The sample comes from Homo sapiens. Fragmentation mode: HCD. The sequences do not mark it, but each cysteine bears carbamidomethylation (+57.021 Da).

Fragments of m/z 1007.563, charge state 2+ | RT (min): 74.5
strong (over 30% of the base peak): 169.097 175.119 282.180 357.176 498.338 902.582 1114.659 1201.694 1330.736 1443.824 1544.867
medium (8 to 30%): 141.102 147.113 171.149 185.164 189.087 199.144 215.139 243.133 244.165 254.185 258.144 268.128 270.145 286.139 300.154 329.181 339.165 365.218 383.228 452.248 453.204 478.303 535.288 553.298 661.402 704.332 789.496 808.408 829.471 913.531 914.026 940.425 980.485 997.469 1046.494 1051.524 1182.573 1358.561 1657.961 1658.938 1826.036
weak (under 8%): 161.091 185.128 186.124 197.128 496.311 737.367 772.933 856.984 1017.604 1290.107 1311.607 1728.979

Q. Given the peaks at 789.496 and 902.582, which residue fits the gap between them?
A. A difference of 113.086 is observed; it matches leucine or isoleucine (L/I), residue mass 113.084.

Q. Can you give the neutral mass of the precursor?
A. The m/z less the proton mass (1.00728), all multiplied by 2, is 2013.111 Da.

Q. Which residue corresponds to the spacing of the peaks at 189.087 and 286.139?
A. The match is proline (P): gap 97.052, residue mass 97.053.

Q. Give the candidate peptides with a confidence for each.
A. STPAITLESPDIKYPLRL
Estimated confidence: 0.99

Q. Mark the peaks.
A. y(4) at 498.34; y(5) at 661.40; y(6) at 789.50; y(7) at 902.58; y(8) at 1017.60; y(9) at 1114.66; y(10) at 1201.69; y(11) at 1330.74; y(12) at 1443.82; y(13) at 1544.87; y(13)(2+) at 772.93; y(14) at 1657.96; y(14)(2+) at 829.47; y(15) at 1728.98; y(16) at 1826.04; y(16)(2+) at 913.53; b(2) at 189.09; b(3) at 286.14; b(4) at 357.18; b(3)-H2O at 268.13; b(4)-H2O at 339.17; b(5)-H2O at 452.25; b(6)-H2O at 553.30; a(2) at 161.09; a(3) at 258.14; a(4) at 329.18; int. PA-CO at 141.10; int. PA at 169.10; int. AI at 185.13; int. IT-H2O at 197.13; int. IT at 215.14; int. LE at 243.13; int. TPA at 270.15; int. PAI at 282.18; int. TPAI at 383.23; int. PAITL at 496.31; y(16)(2+) M+1 at 914.03

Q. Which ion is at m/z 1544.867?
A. The ion observed at m/z 1544.867 is y(13). It represents the last 13 residues (TLESPDIKYPLRL), charge 1+.

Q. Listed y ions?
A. y4, y5, y6, y7, y8, y9, y10, y11, y12, y13, y14, y15 and y16.